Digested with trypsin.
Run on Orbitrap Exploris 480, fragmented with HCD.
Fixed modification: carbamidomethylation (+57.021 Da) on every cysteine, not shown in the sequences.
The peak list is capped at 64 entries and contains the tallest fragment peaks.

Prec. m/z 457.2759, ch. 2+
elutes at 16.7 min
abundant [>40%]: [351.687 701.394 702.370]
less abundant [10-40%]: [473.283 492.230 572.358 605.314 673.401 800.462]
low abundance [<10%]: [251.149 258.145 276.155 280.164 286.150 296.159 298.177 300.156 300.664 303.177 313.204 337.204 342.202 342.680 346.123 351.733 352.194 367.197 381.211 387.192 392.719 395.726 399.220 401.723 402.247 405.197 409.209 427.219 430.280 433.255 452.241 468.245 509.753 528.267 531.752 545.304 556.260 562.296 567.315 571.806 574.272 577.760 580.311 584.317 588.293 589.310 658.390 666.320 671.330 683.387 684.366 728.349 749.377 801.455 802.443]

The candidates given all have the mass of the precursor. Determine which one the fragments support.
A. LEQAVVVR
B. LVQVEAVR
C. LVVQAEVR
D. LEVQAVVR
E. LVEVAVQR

E, peptide LVEVAVQR. Matched b and y fragment ions: 1 for A, 2 for B, 2 for C, 3 for D and 6 for E.

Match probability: 99%
Peak identities: 286.150 -> y2-NH3; 300.156 -> int(EVA); 303.177 -> y2; 342.202 -> b3; 399.220 -> int(VEVA); 402.247 -> y3; 473.283 -> y4; 683.387 -> y6-H2O; 684.366 -> y6-NH3; 701.394 -> y6; 800.462 -> y7